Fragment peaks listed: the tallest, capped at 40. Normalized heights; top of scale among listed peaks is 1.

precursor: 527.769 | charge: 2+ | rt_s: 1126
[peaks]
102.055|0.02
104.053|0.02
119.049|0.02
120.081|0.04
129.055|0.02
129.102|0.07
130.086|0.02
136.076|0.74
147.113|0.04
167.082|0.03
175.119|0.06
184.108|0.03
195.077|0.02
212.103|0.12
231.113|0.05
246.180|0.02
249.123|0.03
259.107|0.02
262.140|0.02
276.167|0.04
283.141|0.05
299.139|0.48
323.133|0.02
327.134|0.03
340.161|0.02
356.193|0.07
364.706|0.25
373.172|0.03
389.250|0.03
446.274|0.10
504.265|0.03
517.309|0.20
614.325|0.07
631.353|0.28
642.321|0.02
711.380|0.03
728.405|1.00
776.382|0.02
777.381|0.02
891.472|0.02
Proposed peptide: YYPNAGLTR [confident]
Modifications: none
Bond coverage: 8 of 8
Precursor neutral mass: 1053.523 Da
Order not shown by the fragments: none
Interpreted peaks: 728.41 = y7, 136.08 = imm. Y, 299.14 = a2, 631.35 = y6, 364.71 = y7++, 517.31 = y5, 212.10 = internal PN, 446.27 = y4, 614.33 = y6-NH3, 356.19 = y7-NH3++, 175.12 = y1, 283.14 = internal PNA, 276.17 = y2, 711.38 = y7-NH3, 327.13 = b2, 184.11 = internal PN-CO, 389.25 = y3, 340.16 = internal PNAG, 891.47 = y8

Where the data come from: The sample derives from Homo sapiens. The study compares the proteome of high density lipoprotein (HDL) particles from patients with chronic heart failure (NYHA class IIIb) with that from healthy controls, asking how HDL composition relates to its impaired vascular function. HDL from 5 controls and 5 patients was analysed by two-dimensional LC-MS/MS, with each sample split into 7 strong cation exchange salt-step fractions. The sample: material: high density lipoprotein (HDL) particles; clinical group: healthy control; fraction: SCX salt step 20 mM; method: 2D SCX/RP LC-MS/MS, Q Exactive. Fragmented by HCD.